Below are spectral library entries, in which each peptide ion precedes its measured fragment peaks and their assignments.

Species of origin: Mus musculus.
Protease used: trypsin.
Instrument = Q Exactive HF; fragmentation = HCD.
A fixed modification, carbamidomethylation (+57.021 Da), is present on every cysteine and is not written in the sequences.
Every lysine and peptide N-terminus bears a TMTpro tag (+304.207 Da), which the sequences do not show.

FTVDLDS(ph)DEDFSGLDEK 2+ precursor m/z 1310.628
[1099.59,9%] <y7>
[1064.62,6%]
[998.98,6%]
[995.54,9%] <b6>
[939.44,8%]
[869.41,20%]
[868.91,15%]
[866.56,9%]
[865.50,6%] <y5>
[859.90,7%]
[811.90,8%]
[767.43,33%] <b4>
[754.38,7%]
[747.46,7%]
[737.52,13%]
[695.39,14%] <y3>
[692.46,6%]
[671.32,11%]
[661.86,8%]
[652.40,9%] <b3>
[646.41,9%]
[634.39,7%] <b3-H2O>
[624.40,7%] <a3>
[580.36,31%] <y2>
[564.41,8%]
[562.35,15%] <y2-H2O>
[553.33,21%] <b2>
[548.37,62%]
[543.26,6%]
[535.32,8%] <b2-H2O>
[517.37,9%]
[463.23,10%]
[452.28,31%] <b1>
[451.32,100%] <y1>
[424.29,18%] <a1>
[418.30,23%]
[390.30,16%]
[388.29,32%]
[323.22,10%]
[322.24,7%]
[305.21,64%] <whole tag>
[295.14,15%]
[248.19,9%]
[243.13,6%]
[241.08,7%]
[238.12,21%]
[233.18,11%]
[232.18,7%]
[230.17,45%]
[227.10,10%]
[226.12,17%]
[224.10,7%]
[209.09,11%]
[199.11,7%]
[199.07,6%]
[183.11,6%]
[181.10,9%]
[181.06,6%]
[175.12,9%]
[169.13,7%]
[167.08,13%]
[155.08,9%]
[138.06,21%]
[120.08,24%] <imm F>
Reliability: 0.90

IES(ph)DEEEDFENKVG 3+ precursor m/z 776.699
[1331.52,5%] <b8>
[1233.54,11%] <b8-H3PO4>
[1215.53,3%]
[1118.52,4%] <b7-H3PO4>
[1087.45,2%] <b6>
[989.48,10%] <b6-H3PO4>
[958.41,5%] <b5>
[860.43,16%] <b5-H3PO4>
[833.47,2%] <y5-NH3>
[832.44,2%]
[829.37,3%] <b4>
[731.39,22%] <b4-H3PO4>
[721.45,8%] <y4>
[713.38,2%]
[704.43,4%] <y4-NH3>
[616.36,4%] <b3-H3PO4>
[607.41,12%] <y3>
[550.76,2%]
[547.34,7%] <b2>
[508.34,100%]
[507.34,5%]
[495.24,7%]
[486.24,4%]
[451.32,15%]
[430.72,9%]
[425.13,2%]
[421.71,2%]
[418.30,33%] <b1>
[417.30,2%]
[407.12,2%]
[392.15,2%] <int EDF>
[391.16,3%] <int FEN>
[390.30,7%] <a1>
[388.29,4%]
[374.13,2%] <int EDF-H2O>
[374.12,2%] <int DEE>
[366.20,7%]
[356.11,6%] <int DEE-H2O>
[338.10,2%]
[330.21,2%]
[328.13,3%]
[305.21,9%] <whole tag>
[296.09,3%]
[280.13,3%]
[277.12,9%] <int FE>
[263.10,4%] <int DF>
[259.09,5%] <int EE>
[249.12,4%] <int FE-CO>
[245.09,2%]
[245.08,4%] <int DE>
[244.09,3%] <int EN>
[241.08,11%] <int EE-H2O>
[235.11,15%] <int DF-CO>
[233.18,3%]
[232.18,2%]
[230.17,7%]
[227.07,5%] <int DE-H2O>
[226.08,6%] <int EN-H2O>
[214.12,2%]
[199.07,2%]
[186.12,6%]
[181.06,3%]
[169.10,2%]
[120.08,46%] <imm F>
Reliability: 0.98